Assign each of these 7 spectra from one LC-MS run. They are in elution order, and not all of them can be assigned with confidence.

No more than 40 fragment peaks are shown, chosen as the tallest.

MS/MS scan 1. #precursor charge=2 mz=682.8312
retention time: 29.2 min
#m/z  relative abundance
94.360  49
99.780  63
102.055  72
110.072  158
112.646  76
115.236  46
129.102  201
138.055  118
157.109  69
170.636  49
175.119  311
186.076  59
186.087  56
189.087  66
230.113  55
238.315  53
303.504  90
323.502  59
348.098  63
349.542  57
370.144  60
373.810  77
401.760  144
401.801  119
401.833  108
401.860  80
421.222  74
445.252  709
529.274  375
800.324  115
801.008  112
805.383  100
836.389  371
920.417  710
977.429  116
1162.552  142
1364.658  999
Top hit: RAVSDFEDGNVR
Posterior probability: 90%
Fragment annotation:
- 102.055: Imm-E
- 157.109: y1-H2O
- 175.119: y1
- 445.252: y4
- 529.274: b5
- 805.383: b7
- 836.389: y7
- 920.417: b8
- 977.429: b9
- 1364.658: parent

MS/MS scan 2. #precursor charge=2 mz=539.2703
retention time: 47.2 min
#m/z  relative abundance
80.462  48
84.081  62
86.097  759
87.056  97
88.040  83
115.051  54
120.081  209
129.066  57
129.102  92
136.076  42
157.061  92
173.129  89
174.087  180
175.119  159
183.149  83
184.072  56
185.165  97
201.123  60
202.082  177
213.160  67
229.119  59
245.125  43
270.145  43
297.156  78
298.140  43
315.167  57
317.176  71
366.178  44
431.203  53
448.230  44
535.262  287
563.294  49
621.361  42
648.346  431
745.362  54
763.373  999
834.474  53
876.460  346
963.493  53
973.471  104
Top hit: NSIDLSWSR
Posterior probability: 99%
Fragment annotation:
- 86.097: Imm-L/I
- 87.056: a1
- 88.040: Imm-D
- 173.129: int. SI-CO
- 174.087: a2
- 175.119: y1
- 184.072: b2-H2O
- 201.123: int. SI
- 202.082: b2
- 229.119: int. ID
- 245.125: y2-NH3
- 297.156: b3-H2O
- 298.140: b3-NH3
- 315.167: b3
- 431.203: y3-NH3
- 448.230: y3
- 535.262: y4
- 648.346: y5
- 745.362: y6-H2O
- 763.373: y6
- 876.460: y7
- 963.493: y8

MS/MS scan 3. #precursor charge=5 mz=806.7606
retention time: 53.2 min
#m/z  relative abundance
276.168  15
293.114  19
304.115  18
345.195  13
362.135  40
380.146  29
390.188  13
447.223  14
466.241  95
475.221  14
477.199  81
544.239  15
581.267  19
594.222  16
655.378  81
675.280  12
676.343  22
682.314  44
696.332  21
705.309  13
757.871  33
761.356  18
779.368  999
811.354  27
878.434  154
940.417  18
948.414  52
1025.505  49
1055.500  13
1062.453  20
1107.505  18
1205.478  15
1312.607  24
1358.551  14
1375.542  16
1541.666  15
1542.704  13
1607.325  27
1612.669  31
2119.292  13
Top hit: ESYISYPSYEIDN(+0.98)TPSQSSFGHLNHLNHDEYQTR
Posterior probability: 25%
Alternative assignments: ESYISYPSYEIDNTPSQSSFGHLN(+0.98)HLNHDEYQTR (confidence 25%); ESYISYPSYEIDNTPSQ(+0.98)SSFGHLNHLNHDEYQTR (confidence 5%)
Fragment annotation, taking the likeliest candidate:
- 276.168: y2
- 362.135: b3-H2O
- 380.146: b3
- 475.221: b4-H2O
- 696.332: y5
- 705.309: y11-NH3^2
- 761.356: y12-H2O^2
- 811.354: y6
- 948.414: y7
- 1062.453: y8
- 1312.607: y10
- 1541.666: b27^2

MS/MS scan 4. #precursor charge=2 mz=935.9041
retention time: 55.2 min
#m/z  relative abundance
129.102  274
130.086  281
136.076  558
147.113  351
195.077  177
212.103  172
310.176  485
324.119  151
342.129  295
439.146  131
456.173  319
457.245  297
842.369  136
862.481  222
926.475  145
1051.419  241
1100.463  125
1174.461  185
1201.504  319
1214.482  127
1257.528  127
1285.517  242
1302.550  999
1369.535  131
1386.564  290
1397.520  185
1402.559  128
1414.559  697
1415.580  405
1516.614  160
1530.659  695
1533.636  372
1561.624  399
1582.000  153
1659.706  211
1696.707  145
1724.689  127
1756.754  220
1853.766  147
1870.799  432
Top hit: NPEDITTEEYAEFYK plus a sodium ion in place of a proton (+21.982 Da), site not determined
Posterior probability: 90%
Fragment annotation:
- 129.102: y1-H2O
- 130.086: y1-NH3
- 136.076: Imm-Y
- 147.113: y1
- 195.077: b2-NH3
- 212.103: b2
- 310.176: y2
- 324.119: b3-NH3
- 342.129: int. PED
- 439.146: b4-NH3
- 456.173: b4
- 457.245: y3
- 1051.419: b9
- 1100.463: y8
- 1201.504: y9
- 1214.482: b10
- 1257.528: a11
- 1285.517: b11
- 1302.550: y10
- 1386.564: a12
- 1414.559: b12
- 1530.659: y12
- 1533.636: a13
- 1561.624: b13
- 1659.706: y13
- 1696.707: a14
- 1724.689: b14
- 1756.754: y14
- 1870.799: parent

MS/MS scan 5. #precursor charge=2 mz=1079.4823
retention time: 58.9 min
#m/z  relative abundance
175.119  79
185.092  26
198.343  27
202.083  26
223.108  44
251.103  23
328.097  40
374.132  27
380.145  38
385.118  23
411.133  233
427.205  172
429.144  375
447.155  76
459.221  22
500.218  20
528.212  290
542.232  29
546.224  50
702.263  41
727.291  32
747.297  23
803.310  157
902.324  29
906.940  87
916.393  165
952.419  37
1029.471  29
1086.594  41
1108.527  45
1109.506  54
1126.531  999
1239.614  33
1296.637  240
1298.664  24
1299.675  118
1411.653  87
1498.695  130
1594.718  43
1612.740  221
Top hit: C(+39.99)TTTVNSDGLPILTC(+57.02)DHDR
Posterior probability: 70%
Fragment annotation:
- 175.119: y1
- 202.083: int. NS
- 328.097: b3-H2O
- 374.132: int. NSDG
- 427.205: y3
- 429.144: b4-H2O
- 447.155: b4
- 528.212: b5-H2O
- 542.232: y4
- 546.224: b5
- 702.263: y5
- 747.297: b7
- 803.310: y6
- 902.324: b9-NH3
- 906.940: y16^2
- 916.393: y7
- 1029.471: y8
- 1108.527: y9-H2O
- 1109.506: y9-NH3
- 1126.531: y9
- 1239.614: y10
- 1296.637: y11
- 1411.653: y12
- 1498.695: y13
- 1594.718: y14-H2O
- 1612.740: y14

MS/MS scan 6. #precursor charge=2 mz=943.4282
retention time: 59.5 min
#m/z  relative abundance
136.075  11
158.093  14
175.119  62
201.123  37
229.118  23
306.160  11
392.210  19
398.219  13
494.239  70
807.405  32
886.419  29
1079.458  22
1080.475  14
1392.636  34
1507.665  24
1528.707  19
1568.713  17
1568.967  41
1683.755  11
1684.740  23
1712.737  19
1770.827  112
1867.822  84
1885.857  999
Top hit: DLENANASLELAETSMR, carrying a sodium ion in place of a proton (+21.982 Da) at an undetermined site
Posterior probability: 40%
Fragment annotation:
- 158.093: y1-NH3
- 175.119: y1
- 201.123: a2
- 229.118: b2
- 306.160: y2
- 494.239: y4
- 807.405: y7
- 1079.458: b10
- 1392.636: b13
- 1770.827: y16
- 1885.857: parent

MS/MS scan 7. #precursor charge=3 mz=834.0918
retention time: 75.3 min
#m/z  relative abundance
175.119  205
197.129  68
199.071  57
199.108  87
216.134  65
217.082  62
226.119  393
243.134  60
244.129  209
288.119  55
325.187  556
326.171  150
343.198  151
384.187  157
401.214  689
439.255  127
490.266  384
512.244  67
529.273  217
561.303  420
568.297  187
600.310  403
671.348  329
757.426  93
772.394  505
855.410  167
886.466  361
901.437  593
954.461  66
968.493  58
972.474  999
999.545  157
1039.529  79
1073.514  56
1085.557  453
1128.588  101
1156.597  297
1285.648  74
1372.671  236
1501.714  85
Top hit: (+57.02)-VSVFAPVELESEALAETAAQPER
Posterior probability: 75%
Fragment annotation:
- 175.119: y1
- 197.129: int. PV
- 199.071: int. ES-H2O
- 216.134: a2
- 217.082: int. ES
- 226.119: b2-H2O
- 243.134: int. EL
- 244.129: b2
- 288.119: int. SEA
- 325.187: b3-H2O
- 326.171: int. PVE
- 343.198: b3
- 384.187: y3-NH3
- 401.214: y3
- 439.255: int. PVEL
- 490.266: b4
- 512.244: y4-NH3
- 529.273: y4
- 561.303: b5
- 568.297: int. PVELE
- 600.310: y5
- 671.348: y6
- 757.426: b7
- 772.394: y7
- 886.466: b8
- 901.437: y8
- 954.461: y9-H2O
- 972.474: y9
- 999.545: b9
- 1085.557: y10
- 1128.588: b10
- 1156.597: y11
- 1285.648: y12
- 1372.671: y13
- 1501.714: y14

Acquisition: Sample from Schistosoma mansoni. Recorded for this sample: material: esophageal fragment; time: adult, 45 days after mouse infection. Protein cleavage by trypsin.